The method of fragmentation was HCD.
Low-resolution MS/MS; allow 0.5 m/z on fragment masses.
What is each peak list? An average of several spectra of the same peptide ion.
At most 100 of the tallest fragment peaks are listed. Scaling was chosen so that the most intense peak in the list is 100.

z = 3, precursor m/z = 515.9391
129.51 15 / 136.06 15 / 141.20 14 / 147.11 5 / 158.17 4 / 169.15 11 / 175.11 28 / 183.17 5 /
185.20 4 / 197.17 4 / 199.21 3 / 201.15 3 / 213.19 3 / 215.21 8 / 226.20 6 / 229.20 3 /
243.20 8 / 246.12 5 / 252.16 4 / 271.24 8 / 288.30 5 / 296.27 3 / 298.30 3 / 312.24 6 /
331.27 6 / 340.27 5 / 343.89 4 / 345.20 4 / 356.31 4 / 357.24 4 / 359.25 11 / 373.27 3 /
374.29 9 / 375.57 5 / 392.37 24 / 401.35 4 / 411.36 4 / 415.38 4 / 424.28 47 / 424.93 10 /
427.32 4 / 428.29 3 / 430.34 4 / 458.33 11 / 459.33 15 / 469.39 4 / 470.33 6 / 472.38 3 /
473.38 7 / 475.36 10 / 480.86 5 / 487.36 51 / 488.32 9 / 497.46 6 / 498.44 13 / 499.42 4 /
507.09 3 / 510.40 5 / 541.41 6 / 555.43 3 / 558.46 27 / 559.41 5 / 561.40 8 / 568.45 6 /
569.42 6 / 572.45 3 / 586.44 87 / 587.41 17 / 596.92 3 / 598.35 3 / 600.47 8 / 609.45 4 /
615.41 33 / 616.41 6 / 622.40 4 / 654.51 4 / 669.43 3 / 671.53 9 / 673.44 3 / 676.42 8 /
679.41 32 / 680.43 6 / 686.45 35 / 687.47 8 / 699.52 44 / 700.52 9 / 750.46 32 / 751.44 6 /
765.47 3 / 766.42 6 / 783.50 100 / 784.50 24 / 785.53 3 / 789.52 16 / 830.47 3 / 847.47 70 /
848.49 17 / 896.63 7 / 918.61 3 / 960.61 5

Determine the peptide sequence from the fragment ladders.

The neutral mass of the precursor (m/z 515.9391, 3+) is 1544.795 Da.

y ions: C-terminus first, starting mass water plus a proton (19.018):
y1 175.11: +156.09 = R
y2 312.24: +137.13 = H
y3 475.36: +163.12 = Y
y4 622.40: +147.04 = a mass that would fit F, or M(+15.99)
y5 679.41: +57.01 = G
y6 750.46: +71.05 = A
y7 847.47: +97.01 = P
y8 960.61: +113.14 = L/I
Step from the final y ion to the whole peptide (MH+): 585.19 = residues left unassigned

The b-ion series, read from the N-terminus, with a start of 1.007 (one proton):
b(n) 243.20: +242.19 = a gap that may be E + L/I, or K/Q + N (this step gives no order)
b(n) 374.29: +131.09 = M
b(n) 487.36: +113.07 = L/I
b(n) 586.44: +99.08 = V
b(n) 699.52: +113.08 = L/I

Putting the steps together: [gap 242.19]MLVLPAG[gap 147.04]YHR. This is not a full sequence. Mass does not tell L from I, so L stands for either.

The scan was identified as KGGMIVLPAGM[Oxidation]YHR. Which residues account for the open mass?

242.19: KGG, 242.138 by calculation
147.04: M[Oxidation], 147.035 by calculation
Peptide mass: 1544.796 Da (calculated).

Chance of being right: 0.99
Interpreted peaks: 175.11 -> y(1) +R, 312.24 -> y(2) +H, 475.36 -> y(3) +Y, 622.40 -> y(4) +M[Oxidation], 679.41 -> y(5) +G, 750.46 -> y(6) +A, 847.47 -> y(7) +P, 424.28 -> y(7)^2+, 960.61 -> y(8) +L, 480.86 -> y(8)^2+, 243.20 -> b(3) +KGG, 374.29 -> b(4) +M, 487.36 -> b(5) +I, 586.44 -> b(6) +V, 699.52 -> b(7) +L, 686.45 -> b(13)^2+, 169.15 -> b(2)-17, 226.20 -> b(3)-17, 356.31 -> b(4)-18, 357.24 -> b(4)-17, 469.39 -> b(5)-18, 470.33 -> b(5)-17, 568.45 -> b(6)-18, 569.42 -> b(6)-17, 215.21 -> a(3), 459.33 -> a(5), 558.46 -> a(6), 458.33 -> y(3)-17 or b(13)^3+, 136.06 -> immonium Y, 488.32 -> b(5) iso1, 587.41 -> b(6) iso1, 680.43 -> y(5) iso1, 700.52 -> b(7) iso1, 751.44 -> y(6) iso1, 848.49 -> y(7) iso1